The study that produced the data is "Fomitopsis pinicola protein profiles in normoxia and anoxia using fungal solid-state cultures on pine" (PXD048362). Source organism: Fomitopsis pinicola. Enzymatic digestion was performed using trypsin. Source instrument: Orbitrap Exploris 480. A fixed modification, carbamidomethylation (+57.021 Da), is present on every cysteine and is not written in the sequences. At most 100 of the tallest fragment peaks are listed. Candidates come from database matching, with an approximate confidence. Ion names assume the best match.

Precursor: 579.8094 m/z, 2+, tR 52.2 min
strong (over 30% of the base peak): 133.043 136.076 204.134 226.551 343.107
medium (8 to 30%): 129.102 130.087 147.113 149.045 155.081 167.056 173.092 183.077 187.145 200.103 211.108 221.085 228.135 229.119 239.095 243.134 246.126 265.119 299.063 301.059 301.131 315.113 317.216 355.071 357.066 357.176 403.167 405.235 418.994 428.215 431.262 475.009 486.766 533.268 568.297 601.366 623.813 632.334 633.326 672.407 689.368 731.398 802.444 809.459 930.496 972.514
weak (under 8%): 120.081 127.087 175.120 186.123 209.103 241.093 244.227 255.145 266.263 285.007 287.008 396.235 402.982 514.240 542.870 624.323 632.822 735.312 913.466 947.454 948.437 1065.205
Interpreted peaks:
175.12 y1
211.11 b2-18
229.12 b2
255.15 y2-17
357.18 b3
428.22 b4
533.27 y5
632.33 y6
731.40 y7
802.44 y8
913.47 y9-17
930.50 y9
ID: (ac)-SVQAVVSSSPR, 0.99
PTMs: acetylation on the N-terminus | Elemental formula: C48H83N15O18 | Intensity explained: 16% | Bond coverage: 6 of 10 | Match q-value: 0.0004 | Protein match: Homoserine dehydrogenase (FOMPIDRAFT_1118818, S8EBS9) | Residues: 2-12
Apparently also in the isolation window: EACLEYYHAAVNLGK (3+, m/z 579.95): y1 147.11, y2 204.13, y3 317.22, y4 431.26, y6 601.37, y7 672.41, y8 809.46